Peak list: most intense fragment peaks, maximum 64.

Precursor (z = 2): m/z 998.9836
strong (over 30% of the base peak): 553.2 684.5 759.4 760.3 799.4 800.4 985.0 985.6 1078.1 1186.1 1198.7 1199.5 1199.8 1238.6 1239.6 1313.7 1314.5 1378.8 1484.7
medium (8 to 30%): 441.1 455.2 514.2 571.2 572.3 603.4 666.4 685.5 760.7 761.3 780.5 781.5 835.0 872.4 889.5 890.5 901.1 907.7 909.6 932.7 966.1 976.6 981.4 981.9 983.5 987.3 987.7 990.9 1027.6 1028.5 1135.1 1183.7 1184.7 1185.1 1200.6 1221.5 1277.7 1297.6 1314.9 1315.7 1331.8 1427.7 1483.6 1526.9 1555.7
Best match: SIELAGLDPDNLPESDPSK
Certainty: highly likely
Modified residues: none | Formula: C85H137N21O34 | Monoisotopic mass: 1995.9637 Da | Precursor mass error: -5.5 ppm | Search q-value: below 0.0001 | Protein: Nitronate monooxygenase domain-containing protein (AB1Y20_023529, A0AB34JET3)
Ion assignments:
b5 514.2
b6-H2O 553.2
b6 571.2
b7-H2O 666.4
b7 684.5
y7 759.4
y7 iso1 760.3
b8-H2O 781.5
b8 799.4
y8 872.4
y11 1198.7
b12-NH3 1221.5
b12 1238.6
y12 1313.7
y12 iso1 1314.5
y14 1483.6

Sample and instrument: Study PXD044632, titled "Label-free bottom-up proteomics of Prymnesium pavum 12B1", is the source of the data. The sample was sourced from Prymnesium parvum. The proteins underwent trypsin digestion. Peptides were fragmented with CID and the spectra were recorded on Orbitrap Fusion. Fragment tolerance: 0.5 m/z.